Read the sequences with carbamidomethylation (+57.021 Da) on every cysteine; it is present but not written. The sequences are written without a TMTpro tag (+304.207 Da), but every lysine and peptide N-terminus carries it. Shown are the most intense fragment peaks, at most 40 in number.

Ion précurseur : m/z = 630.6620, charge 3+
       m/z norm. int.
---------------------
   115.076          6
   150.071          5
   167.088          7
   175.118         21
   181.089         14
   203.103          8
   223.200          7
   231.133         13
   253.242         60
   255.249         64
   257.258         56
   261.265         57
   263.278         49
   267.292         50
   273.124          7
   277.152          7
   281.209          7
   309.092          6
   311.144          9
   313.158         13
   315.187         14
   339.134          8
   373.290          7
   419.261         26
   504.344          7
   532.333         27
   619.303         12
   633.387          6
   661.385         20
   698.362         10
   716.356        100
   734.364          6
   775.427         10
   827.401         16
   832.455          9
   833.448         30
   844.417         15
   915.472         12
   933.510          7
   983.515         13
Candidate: NLENGTLQPSDLER
Match confidence: 90%
Modifications: only the fixed ones | Molecular formula: C73[13C]7H133N21[15N]2O29 | Monoisotopic mass: 1888.9815 Da | Error: -9.2 ppm | Share of listed intensity explained: 35% | Backbone bonds with an ion: 10 of 13 | Protein: Serine/threonine-protein kinase 24 (Stk24, A0A9J7JAB2) | Protein positions: 383-396 | Protein's organism: Cricetulus griseus | Observed mass: 1888.964 Da | Order taken from the database: S10-E13
Explained peaks:
175.118	y1
419.261	b1
504.344	a2
532.333	b2
619.303	y5
633.387	a3
661.385	b3
716.356	y6
775.427	b4
827.401	y7-NH3
832.455	b5
844.417	y7
915.472	b6-H2O
933.510	b6

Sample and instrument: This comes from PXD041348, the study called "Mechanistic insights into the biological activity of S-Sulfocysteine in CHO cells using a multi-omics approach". This one is from Cricetulus griseus. Sample details: run type: fraction series; strain: CHO-K1 GS; material: cells; extract: tryptic peptides, high pH reversed-phase fraction; fraction: fraction 1. Protease used: trypsin. Source instrument: timsTOF Pro.